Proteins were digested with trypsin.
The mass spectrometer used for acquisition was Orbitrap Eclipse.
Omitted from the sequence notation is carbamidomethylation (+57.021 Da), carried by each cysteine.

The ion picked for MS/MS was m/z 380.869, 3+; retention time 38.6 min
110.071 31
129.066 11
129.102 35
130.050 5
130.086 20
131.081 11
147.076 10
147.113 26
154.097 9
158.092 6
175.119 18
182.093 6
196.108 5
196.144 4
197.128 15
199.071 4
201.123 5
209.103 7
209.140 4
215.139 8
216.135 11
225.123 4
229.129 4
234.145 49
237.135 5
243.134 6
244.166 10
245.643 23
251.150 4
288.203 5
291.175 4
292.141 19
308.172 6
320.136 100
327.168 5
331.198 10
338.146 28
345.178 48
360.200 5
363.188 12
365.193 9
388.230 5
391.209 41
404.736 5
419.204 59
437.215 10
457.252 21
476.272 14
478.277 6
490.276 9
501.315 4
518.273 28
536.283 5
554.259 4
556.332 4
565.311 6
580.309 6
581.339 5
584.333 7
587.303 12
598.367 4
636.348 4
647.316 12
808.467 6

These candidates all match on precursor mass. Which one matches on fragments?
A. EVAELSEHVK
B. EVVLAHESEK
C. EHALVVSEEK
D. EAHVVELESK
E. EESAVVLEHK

Option: D; peptide: EAHVVELESK. Count the b and y ions that match: 1 for A, 2 for B, 2 for C, 7 for D and 1 for E.

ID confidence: very high
Fragment ions: 110.07 is Imm-H | 129.10 is y1-H2O+ | 130.09 is y1-NH3+ | 147.11 is y1+ | 209.10 is AH internal | 209.14 is HV-CO internal | 215.14 is EL-CO internal | 216.14 is y2-H2O+ | 225.12 is EL-H2O internal | 234.15 is y2+ | 237.14 is HV internal | 243.13 is EL internal | 308.17 is AHV internal | 320.14 is b3-H2O+ | 338.15 is b3+ | 345.18 is y3-H2O+ | 363.19 is y3+ | 419.20 is b4-H2O+ | 437.22 is b4+ | 476.27 is y4+ | 518.27 is b5-H2O+ | 536.28 is b5+ | 587.30 is y5-H2O+ | 647.32 is b6-H2O+